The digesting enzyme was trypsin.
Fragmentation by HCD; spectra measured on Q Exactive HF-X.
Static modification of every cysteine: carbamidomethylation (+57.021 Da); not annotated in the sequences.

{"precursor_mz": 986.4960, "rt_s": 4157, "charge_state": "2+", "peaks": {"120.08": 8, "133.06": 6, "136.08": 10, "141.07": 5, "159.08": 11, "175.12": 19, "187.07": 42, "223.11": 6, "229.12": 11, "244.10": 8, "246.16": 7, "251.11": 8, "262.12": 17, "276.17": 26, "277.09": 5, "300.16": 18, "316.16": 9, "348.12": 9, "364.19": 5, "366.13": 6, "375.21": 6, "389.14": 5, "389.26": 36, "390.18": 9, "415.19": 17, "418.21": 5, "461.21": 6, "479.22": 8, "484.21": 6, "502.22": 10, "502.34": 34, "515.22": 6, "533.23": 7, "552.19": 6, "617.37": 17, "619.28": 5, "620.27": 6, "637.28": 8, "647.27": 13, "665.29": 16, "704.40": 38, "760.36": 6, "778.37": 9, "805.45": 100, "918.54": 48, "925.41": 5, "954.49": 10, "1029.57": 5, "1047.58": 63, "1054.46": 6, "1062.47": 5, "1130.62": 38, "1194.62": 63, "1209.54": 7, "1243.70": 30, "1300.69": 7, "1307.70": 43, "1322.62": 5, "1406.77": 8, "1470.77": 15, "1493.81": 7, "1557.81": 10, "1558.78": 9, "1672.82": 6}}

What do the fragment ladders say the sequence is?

Neutral precursor mass: 1970.977 Da, from m/z 986.4960 at charge 2+.

From a start of water plus a proton (19.018), the y ions read from the C-terminal end:
y1 175.12: +156.10 = R
y2 276.17: +101.05 = T
y3 389.26: +113.09 = L/I
y4 502.34: +113.08 = L/I
y5 617.37: +115.03 = D
y6 704.40: +87.03 = S
y7 805.45: +101.05 = T
y8 918.54: +113.09 = L/I
y9 1047.58: +129.04 = E
y10 1194.62: +147.04 = M(+15.99)
y11 1307.70: +113.08 = L/I
y12 1470.77: +163.07 = Y
y13 1557.81: +87.04 = S
y14 1672.82: +115.01 = D
Gap between the last y ion and the whole peptide (MH+): 299.16 = a gap, perhaps L/I + W

In the b series, reading runs from the N-terminus and begins at a proton (1.007):
b ion 187.07: +186.06 = a gap, perhaps W, or A + D, or E + G
b ion 300.16: +113.09 = L/I
b ion 415.19: +115.03 = D
b ion 502.22: +87.03 = S
b ion 665.29: +163.07 = Y
b ion 778.37: +113.08 = L/I
b ion 925.41: +147.04 = M(+15.99)
b ion 1054.46: +129.05 = E

Putting the steps together: <186.06>LDSYLM[Oxidation]ELTSDLLTR. This is not a full sequence. Read L as L or I.

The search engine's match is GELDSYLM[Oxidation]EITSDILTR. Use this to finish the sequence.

- GE: calculated 186.064, observed 186.06
Peptide mass: 1970.951 Da (calculated).

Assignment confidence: 0.99
Peak identities:
- immonium Y, 136.08
- a2, 159.08
- y1, 175.12
- b2, 187.07
- SY-28 internal, 223.11
- LD internal, 229.12
- SY internal, 251.11
- y2, 276.17
- M[Oxidation]E internal, 277.09
- b3, 300.16
- LDS internal, 316.16
- DSY-18 internal, 348.12
- SYL internal, 364.19
- DSY internal, 366.13
- y3, 389.26
- LM[Oxidation]E internal, 390.18
- b4, 415.19
- LDSY internal, 479.22
- b5-18, 484.21
- b5, 502.22
- y4, 502.34
- y5, 617.37
- b6-18, 647.27
- b6, 665.29
- y6, 704.40
- b7-18, 760.36
- b7, 778.37
- y7, 805.45
- y8, 918.54
- b8, 925.41
- parent-64^2, 954.49
- y9-18, 1029.57
- y9, 1047.58
- b9, 1054.46
- y10-64, 1130.62
- y10, 1194.62
- y11-64, 1243.70
- y11, 1307.70
- y12-64, 1406.77
- y12, 1470.77
- y13-64, 1493.81
- y13, 1557.81
- y14, 1672.82